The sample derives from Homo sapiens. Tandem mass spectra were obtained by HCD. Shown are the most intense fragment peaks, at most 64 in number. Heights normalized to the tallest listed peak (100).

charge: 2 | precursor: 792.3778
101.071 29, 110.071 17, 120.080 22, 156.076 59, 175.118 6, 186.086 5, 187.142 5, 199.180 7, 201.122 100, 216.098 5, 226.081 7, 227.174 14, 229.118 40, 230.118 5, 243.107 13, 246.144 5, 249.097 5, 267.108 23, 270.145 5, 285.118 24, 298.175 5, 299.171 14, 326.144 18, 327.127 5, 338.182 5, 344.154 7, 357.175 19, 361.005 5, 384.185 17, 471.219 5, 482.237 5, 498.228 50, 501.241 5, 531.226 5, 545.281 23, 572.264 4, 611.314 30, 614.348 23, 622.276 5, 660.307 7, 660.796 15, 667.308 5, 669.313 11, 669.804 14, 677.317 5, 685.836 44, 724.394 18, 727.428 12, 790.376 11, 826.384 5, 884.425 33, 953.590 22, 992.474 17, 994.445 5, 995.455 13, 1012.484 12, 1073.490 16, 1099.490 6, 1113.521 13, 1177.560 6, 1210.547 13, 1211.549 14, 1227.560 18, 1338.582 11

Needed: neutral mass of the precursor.
Result 1582.741 Da; calc: (m/z − 1.00728) × 2.

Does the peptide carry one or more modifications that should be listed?
Yes - carbamidomethylation on C7.

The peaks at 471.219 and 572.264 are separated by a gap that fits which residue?
The gap amounts to 101.045; the matching residue is threonine (T) at residue mass 101.048.

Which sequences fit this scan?
1. DIQNTQC[Carbamidomethyl]LLNVEH (99%)

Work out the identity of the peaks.
ion	m/z
y_1	156.076
y_2	285.118
y_3	384.185
y_4	498.228
y_5	611.314
y_6	724.394
y_7	884.425
y_8	1012.484
y_9	1113.521
y_10	1227.560
b_2	229.118
b_3	357.175
b_4	471.219
b_5	572.264
y_2-H2O	267.108
y_8-NH3	995.455
y_10-NH3	1210.547
y_11-H2O²⁺	669.313
y_11-NH3²⁺	669.804
a_2	201.122
LL-CO internal	199.180
NT internal	216.098
LL internal	227.174
QN internal	243.107
QNT-H2O internal	326.144
QNT internal	344.154
Q immonium	101.071
H immonium	110.071
y_10-NH3 M+1	1211.549